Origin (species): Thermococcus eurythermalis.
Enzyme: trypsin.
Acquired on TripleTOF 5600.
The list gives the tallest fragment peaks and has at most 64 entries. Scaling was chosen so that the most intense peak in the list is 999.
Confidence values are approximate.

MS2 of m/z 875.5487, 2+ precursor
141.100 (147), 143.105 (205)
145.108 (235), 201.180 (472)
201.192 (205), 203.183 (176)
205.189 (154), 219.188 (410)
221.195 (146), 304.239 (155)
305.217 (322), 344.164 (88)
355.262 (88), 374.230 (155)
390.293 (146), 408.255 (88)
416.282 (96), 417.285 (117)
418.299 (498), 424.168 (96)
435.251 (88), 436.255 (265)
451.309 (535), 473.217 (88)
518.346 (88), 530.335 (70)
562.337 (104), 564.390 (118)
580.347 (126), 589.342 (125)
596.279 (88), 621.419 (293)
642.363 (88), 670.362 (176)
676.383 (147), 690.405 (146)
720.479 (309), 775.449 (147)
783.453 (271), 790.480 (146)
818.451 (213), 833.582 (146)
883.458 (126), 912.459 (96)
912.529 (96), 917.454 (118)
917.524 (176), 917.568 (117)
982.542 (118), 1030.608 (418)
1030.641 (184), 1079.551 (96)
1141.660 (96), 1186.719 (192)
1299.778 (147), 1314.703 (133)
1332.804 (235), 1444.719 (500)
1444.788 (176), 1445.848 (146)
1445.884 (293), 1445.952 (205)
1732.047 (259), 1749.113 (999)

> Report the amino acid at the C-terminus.
Lysine, symbol K.

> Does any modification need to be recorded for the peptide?
Yes, it has an iTRAQ 8-plex tag on the N-terminus and an iTRAQ 8-plex tag on K11.

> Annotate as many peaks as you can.
mz,ion
451.309,y1+ +K(+304.21)
564.390,y2+ +I
621.419,y3+ +G
720.479,y4+ +V
833.582,y5+ +L
417.285,y5++
1332.804,y10+
418.299,b1+ +(+304.21)-L
589.342,b3+ +GN
690.405,b4+ +T
818.451,b5+ +Q
917.524,b6+ +V
1030.608,b7+ +L
1186.719,b9+ +VG
1299.778,b10+ +I
390.293,a1+

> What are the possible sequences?
- (+304.21)-LGNTQVLVGIK(+304.21) - 0.99